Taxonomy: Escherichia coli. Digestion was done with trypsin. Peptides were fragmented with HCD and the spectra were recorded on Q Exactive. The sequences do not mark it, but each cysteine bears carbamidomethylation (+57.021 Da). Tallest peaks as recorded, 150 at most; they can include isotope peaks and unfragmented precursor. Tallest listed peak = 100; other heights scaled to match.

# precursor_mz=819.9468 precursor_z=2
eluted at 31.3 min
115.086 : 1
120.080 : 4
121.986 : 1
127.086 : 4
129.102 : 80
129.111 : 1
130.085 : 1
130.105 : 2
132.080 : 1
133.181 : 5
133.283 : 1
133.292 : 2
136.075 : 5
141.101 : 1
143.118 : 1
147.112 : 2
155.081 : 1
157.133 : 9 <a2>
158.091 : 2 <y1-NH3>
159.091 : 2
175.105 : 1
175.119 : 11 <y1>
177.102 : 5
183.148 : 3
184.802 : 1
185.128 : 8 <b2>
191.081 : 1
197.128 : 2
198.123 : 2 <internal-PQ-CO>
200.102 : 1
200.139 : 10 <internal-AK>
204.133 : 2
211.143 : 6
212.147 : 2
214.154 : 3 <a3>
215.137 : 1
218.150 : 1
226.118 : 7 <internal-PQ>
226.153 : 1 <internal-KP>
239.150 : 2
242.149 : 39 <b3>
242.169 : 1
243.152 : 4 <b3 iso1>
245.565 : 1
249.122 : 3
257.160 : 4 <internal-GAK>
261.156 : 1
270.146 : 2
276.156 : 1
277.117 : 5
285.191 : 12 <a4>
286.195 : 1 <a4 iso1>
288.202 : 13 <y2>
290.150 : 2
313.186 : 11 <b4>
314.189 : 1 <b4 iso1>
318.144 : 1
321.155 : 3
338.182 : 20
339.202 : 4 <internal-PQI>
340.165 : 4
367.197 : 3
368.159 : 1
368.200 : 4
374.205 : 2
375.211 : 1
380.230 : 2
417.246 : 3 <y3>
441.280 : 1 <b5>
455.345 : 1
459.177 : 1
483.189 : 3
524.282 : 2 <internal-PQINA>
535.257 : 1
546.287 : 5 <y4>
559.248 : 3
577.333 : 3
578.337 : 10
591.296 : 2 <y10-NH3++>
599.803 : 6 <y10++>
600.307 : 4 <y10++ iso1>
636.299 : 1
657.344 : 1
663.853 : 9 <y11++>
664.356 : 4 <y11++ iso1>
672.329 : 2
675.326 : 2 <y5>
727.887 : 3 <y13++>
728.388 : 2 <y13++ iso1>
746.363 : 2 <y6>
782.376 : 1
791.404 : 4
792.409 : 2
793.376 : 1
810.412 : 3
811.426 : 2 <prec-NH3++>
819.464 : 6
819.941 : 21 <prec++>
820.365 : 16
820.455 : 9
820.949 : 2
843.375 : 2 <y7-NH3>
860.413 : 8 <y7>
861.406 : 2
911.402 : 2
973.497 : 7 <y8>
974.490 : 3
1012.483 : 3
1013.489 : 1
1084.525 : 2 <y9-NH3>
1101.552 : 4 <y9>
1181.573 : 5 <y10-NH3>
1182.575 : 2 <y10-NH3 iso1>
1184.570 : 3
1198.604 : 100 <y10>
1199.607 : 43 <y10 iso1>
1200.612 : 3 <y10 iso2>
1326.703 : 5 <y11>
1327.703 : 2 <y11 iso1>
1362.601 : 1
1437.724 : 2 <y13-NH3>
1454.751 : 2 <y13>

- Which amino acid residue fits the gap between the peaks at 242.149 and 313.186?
  The gap is 71.037, which matches alanine (A), residue mass 71.037.

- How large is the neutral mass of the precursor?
  A neutral mass of 1637.879 Da follows from (m/z − 1.00728) × 2.

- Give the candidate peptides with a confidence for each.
  1. ALGAKPQINAEEEIR (0.99)

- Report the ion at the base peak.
  The identity of the m/z 1198.604 peak is y10: the last 10 residues (PQINAEEEIR), charge 1+.